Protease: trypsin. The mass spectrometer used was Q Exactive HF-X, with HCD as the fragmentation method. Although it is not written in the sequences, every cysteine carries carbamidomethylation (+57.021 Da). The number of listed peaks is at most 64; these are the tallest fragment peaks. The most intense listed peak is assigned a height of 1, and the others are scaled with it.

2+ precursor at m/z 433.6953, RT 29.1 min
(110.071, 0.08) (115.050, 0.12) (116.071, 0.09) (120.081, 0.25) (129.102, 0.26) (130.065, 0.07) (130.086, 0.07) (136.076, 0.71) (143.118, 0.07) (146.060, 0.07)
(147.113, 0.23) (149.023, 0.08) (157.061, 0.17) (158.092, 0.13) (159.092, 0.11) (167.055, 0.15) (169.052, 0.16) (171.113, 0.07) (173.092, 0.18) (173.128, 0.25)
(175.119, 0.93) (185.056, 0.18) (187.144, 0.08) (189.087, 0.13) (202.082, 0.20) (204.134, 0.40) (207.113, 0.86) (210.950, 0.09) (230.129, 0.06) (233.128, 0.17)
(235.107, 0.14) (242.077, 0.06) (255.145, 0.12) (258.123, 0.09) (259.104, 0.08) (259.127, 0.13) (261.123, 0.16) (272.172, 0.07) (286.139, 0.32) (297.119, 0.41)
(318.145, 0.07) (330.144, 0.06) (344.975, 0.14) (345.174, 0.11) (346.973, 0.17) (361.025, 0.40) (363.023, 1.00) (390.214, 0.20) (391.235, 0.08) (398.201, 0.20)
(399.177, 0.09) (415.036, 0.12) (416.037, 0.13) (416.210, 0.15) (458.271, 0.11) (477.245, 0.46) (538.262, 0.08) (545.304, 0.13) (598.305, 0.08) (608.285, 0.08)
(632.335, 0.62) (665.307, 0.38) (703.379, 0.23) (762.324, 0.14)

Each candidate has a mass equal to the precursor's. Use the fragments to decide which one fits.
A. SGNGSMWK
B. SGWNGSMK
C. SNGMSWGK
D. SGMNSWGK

SNGMSWGK, option C. Matched b and y ion counts: 3 for A, 1 for B, 8 for C and 4 for D.

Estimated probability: 99%
Assigned peaks: 129.102 -> y1-18, 130.086 -> y1-17, 147.113 -> y1, 159.092 -> imm. W, 185.056 -> b2-17, 202.082 -> b2, 204.134 -> y2, 242.077 -> b3-17, 259.104 -> b3, 390.214 -> y3, 477.245 -> y4, 608.285 -> y5, 665.307 -> y6, 762.324 -> y7-17